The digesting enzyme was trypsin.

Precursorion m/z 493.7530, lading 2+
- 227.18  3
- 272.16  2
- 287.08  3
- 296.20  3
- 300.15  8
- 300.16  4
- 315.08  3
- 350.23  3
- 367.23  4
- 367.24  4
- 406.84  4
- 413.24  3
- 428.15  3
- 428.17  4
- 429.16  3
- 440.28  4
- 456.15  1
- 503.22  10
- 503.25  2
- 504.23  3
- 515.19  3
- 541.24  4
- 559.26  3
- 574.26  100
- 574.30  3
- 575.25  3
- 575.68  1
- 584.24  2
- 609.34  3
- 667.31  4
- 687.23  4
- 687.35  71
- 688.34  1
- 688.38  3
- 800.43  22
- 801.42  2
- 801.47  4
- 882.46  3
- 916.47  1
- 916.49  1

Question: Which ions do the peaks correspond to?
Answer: y3 +Y[+79.9663]LK = 503.22 | y4 +A = 574.26 | y5 +I = 687.35 | y6 +L = 800.43 | b3 +ADL = 300.16 | b4 +I = 413.24 | a3 = 272.16 | internal LIAY[+79.9663] = 541.24

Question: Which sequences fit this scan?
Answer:
1) ADLIAY[+79.9663]LK	98%

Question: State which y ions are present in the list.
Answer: y3, y4, y5 and y6.